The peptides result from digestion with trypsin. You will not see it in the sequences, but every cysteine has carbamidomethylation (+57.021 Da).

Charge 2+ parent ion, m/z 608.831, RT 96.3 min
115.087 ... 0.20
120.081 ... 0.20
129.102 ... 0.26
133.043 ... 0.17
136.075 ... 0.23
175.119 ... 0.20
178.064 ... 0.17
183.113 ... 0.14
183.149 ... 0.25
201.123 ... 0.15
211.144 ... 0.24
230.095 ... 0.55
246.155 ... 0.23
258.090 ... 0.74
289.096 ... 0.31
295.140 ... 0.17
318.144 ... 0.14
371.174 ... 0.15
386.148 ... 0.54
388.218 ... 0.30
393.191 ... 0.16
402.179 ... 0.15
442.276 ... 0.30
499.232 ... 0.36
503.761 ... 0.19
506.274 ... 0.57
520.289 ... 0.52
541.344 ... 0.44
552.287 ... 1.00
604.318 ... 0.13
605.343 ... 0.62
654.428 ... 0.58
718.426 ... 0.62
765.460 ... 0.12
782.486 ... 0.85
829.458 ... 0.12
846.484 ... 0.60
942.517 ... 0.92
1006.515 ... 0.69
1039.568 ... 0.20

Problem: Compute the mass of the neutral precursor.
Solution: Taking the proton mass 1.00728 off the m/z and then multiplying by 2 gives 1215.647 Da.

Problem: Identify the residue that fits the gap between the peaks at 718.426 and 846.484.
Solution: Observed 128.058, residue mass 128.059, matched to glutamine (Q).

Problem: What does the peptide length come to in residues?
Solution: A total of 10 residues.

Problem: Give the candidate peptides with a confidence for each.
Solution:
#1 IPCQLVLM(ox)AR	confident, 99%

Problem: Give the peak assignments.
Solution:
imm. C(cam) 133.043
y1+ 175.119
a2+ 183.149
b2+ 211.144
internal PC-CO 230.095
y2+ 246.155
internal PC 258.090
internal CQ 289.096
b3+ 371.174
internal PCQ 386.148
y3+ 393.191
internal CQL 402.179
y4-CH4SO+ 442.276
b4+ 499.232
y8++ 503.761
y4+ 506.274
y9-CH4SO++ 520.289
y5-CH4SO+ 541.344
y9++ 552.287
y5+ 605.343
y6-CH4SO+ 654.428
y6+ 718.426
y7-CH4SO+ 782.486
y7-NH3+ 829.458
y7+ 846.484
y8-CH4SO+ 942.517
y8+ 1006.515
y9-CH4SO+ 1039.568